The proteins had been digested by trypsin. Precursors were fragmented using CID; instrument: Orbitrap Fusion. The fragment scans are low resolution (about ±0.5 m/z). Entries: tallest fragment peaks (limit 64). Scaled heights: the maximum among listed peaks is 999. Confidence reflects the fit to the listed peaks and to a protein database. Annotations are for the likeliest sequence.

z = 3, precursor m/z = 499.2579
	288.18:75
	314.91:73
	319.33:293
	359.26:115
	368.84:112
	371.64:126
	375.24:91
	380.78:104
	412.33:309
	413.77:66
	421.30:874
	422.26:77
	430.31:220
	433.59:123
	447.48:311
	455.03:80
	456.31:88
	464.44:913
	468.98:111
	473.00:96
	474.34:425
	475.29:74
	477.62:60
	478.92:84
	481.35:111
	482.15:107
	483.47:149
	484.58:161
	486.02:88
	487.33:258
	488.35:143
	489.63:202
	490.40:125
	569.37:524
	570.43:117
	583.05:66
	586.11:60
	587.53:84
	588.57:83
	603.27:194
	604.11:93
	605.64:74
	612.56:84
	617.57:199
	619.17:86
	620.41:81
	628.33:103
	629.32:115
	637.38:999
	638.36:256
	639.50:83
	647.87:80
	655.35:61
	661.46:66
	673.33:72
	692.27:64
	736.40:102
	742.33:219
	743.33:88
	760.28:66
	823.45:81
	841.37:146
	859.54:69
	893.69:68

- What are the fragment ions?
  {"y2 +LR": 288.18, "y3 +A": 359.26, "y4 +D": 474.34, "y5 +Y": 637.38, "y5++": 319.33, "y6 +V": 736.40, "y6++": 368.84, "y7 +S": 823.45, "y7++": 412.33, "y8++ +L": 468.98, "y11++ +EGT": 612.56, "y12++ +A": 647.87, "b7": 673.33, "b8 +S": 760.28, "b8++": 380.78, "b9 +V": 859.54, "b9++": 430.31, "b11++ +YD": 569.37, "b13++ +AL": 661.46, "y4-H2O": 456.31, "b7-H2O": 655.35, "b9-H2O++": 421.30, "y4 isotope": 475.29, "y5 isotope": 638.36}

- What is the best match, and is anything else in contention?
  - NSAEGTLSVYDALR: 99%

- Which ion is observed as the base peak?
  The ion observed at m/z 637.38 is y5. It represents the last 5 residues (YDALR), charge 1+.